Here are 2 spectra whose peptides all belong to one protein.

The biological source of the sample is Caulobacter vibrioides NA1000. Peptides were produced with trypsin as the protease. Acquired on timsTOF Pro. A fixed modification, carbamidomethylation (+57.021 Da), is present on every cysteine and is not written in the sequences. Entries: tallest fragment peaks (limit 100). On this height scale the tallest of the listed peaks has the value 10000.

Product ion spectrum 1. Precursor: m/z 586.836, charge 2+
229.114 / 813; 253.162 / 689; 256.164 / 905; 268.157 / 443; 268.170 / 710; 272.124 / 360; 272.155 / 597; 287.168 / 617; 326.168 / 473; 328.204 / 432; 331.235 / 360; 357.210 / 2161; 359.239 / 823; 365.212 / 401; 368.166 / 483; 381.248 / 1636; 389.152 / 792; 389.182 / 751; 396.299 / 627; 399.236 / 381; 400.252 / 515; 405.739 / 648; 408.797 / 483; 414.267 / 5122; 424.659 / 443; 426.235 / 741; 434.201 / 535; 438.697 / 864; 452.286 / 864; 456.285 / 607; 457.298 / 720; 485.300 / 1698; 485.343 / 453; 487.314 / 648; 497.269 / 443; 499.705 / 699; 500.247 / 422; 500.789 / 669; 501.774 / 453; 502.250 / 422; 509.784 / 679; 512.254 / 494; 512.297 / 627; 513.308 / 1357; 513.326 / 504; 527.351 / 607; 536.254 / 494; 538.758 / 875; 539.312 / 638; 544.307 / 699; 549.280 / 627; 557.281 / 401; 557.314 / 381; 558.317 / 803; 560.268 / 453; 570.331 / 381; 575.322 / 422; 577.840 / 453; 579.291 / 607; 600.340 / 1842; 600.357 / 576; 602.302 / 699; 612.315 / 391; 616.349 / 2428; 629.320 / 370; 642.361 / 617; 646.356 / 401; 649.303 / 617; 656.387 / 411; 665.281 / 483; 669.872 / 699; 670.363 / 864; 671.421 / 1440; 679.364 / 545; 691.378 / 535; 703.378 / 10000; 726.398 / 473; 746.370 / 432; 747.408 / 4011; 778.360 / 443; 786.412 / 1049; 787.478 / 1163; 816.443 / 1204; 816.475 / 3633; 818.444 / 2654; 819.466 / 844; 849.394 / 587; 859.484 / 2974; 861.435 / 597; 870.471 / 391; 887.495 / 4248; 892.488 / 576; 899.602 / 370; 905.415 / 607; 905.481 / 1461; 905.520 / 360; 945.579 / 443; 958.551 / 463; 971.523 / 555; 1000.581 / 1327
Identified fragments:
414.267 y4
485.300 y5 +A
616.349 y6 +M
703.378 y7 +S
816.475 y8 +L
887.495 y9 +A
1000.581 y10 +L
500.789 y10^2
357.210 b4
557.314 b6 +LS
870.471 y9-NH3
268.170 b3-H2O
452.286 b5-H2O
539.312 b6-H2O
670.363 b7-H2O
577.840 p-H2O^2
Call: ATLALSMAPLGK
Conf.: 99%

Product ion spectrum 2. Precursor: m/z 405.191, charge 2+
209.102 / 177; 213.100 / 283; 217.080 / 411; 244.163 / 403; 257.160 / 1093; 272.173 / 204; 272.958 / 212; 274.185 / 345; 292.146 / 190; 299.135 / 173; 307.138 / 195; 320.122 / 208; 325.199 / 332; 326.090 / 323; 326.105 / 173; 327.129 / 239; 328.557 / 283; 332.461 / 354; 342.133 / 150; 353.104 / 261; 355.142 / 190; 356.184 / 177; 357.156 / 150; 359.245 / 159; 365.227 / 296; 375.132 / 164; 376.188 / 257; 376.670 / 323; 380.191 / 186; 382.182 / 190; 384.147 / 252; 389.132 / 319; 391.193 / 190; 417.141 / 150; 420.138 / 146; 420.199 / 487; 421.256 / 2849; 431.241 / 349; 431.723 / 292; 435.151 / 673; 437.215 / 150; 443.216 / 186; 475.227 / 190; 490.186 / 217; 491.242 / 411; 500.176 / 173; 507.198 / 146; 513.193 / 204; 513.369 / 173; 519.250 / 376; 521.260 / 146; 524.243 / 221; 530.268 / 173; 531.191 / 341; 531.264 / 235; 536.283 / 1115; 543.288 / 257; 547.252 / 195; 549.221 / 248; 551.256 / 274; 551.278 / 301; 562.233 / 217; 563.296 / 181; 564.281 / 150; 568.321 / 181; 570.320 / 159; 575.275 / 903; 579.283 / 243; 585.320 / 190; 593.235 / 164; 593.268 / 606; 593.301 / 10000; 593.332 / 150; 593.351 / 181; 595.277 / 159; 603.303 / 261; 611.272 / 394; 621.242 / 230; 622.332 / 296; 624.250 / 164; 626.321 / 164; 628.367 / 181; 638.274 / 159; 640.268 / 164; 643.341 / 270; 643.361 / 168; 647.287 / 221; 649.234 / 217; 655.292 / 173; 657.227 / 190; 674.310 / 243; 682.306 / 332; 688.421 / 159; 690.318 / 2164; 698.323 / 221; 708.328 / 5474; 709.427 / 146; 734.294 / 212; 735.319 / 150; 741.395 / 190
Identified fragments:
274.185 y2 +VR
421.256 y3 +F
536.283 y4 +D
593.301 y5 +G
708.328 y6 +D
217.080 b2 +TD
389.132 b4 +GD
257.160 y2-NH3
519.250 y4-NH3
690.318 y6-H2O
320.122 int GDF
435.151 int DGDF
Call: TDGDFVR
Conf.: 98%

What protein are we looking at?
Putative acyl-CoA synthetase CCNA_01223 (CCNA_01223, A0A0H3C605).

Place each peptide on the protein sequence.
TDGDFVR (84-90), ATLALSMAPLGK (341-352).

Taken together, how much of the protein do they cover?
19/572 residues (3%).